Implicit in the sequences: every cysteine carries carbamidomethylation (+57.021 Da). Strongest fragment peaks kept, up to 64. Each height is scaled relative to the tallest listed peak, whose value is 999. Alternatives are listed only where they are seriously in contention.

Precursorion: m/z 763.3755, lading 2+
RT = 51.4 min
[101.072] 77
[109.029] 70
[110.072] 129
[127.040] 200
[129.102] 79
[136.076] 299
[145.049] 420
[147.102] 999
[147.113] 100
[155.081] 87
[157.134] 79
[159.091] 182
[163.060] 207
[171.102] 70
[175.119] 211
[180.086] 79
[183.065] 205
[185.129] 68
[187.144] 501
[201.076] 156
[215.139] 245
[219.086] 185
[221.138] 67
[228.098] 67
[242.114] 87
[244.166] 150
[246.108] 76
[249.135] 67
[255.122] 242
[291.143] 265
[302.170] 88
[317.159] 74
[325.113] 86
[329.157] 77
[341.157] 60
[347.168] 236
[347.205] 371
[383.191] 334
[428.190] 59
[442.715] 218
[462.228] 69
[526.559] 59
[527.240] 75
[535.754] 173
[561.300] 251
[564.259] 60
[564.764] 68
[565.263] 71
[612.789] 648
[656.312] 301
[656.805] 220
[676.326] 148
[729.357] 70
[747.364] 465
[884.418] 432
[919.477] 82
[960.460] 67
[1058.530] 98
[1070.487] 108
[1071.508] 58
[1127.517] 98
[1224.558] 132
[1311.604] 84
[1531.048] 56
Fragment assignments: 612.79: y11(2+), 187.14: a2, 747.36: y7, 884.42: y8, 347.21: y3, 656.31: y12(2+), 561.30: y5, 215.14: b2, 442.72: y8(2+), 175.12: y1, 159.09: imm(W), 535.75: y9(2+), 676.33: y6, 1224.56: y11, 110.07: imm(H), 1070.49: y9, 1127.52: y10, 302.17: b3, 155.08: int(PG), 242.11: int(SPG), 1311.60: y12, 527.24: y9-NH3(2+), 565.26: y10(2+)+2i, 729.36: y7-H2O, 462.23: y4, 564.76: y10(2+)+i, 341.16: int(PGW), 564.26: y10(2+), 428.19: int(SPGW)
Leading candidate: TLSPGWHADVDTAR
Match probability: 0.99
Other possibilities: -
Mods: none; Molecular formula: C66H100N20O22; Theoretical neutral mass: 1524.7321 Da; Precursor mass error: +2.8 ppm; Bonds covered: 11 of 13; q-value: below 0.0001; Measured neutral mass: 1524.736 Da; Order taken from the database: T1-L2, T12-A13

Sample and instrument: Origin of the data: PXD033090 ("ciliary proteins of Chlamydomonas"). Sample from Chlamydomonas reinhardtii. Conditions of this sample: strain: 21gr (CC-1690, mt+); genotype: wild type; material: cilia. Proteins were digested with trypsin. Setup: Q Exactive HF, HCD.